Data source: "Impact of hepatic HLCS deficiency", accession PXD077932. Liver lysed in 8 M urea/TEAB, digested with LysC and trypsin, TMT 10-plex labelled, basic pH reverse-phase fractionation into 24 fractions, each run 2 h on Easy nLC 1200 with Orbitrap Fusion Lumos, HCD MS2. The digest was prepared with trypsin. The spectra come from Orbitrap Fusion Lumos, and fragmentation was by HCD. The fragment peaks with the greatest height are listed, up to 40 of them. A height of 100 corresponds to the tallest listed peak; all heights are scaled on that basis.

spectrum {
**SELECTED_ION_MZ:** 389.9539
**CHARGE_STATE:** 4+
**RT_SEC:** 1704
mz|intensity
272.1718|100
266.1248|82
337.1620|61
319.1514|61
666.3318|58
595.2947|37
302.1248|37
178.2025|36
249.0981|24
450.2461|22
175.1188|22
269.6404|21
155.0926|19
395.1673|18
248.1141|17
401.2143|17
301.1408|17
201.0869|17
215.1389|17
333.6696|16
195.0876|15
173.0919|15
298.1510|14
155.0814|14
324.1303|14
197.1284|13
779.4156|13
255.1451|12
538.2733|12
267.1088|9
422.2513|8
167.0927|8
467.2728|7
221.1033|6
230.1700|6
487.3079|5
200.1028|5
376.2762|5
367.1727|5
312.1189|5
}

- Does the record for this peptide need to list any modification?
  No, nothing to report.

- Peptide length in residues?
  The peptide is 14 residues long.

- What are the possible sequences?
  HQALQAEIAGHEPR - confident, 99%

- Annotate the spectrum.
  175.1188 [y1]; 272.1718 [y2]; 401.2143 [y3]; 538.2733 [y4]; 269.6404 [y4++]; 595.2947 [y5]; 298.1510 [y5++]; 666.3318 [y6]; 333.6696 [y6++]; 779.4156 [y7]; 266.1248 [b2]; 337.1620 [b3]; 450.2461 [b4]; 255.1451 [y2-NH3]; 248.1141 [b2-H2O]; 249.0981 [b2-NH3]; 319.1514 [b3-H2O]; 422.2513 [a4]; 167.0927 [int GH-CO]; 173.0919 [int AE-CO]; 195.0876 [int GH]; 200.1028 [int QA]; 201.0869 [int AE]; 267.1088 [int HE]; 324.1303 [int GHE]; 395.1673 [int AGHE]

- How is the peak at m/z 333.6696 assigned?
  Peak m/z 333.6696 -> y6++: the last 6 residues (AGHEPR), charge 2+.

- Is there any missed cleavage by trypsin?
  There are none.

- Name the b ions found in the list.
  b2, b3 and b4.

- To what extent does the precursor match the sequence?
  The calculated m/z comes out at 389.9537, for an error of +0.6 ppm.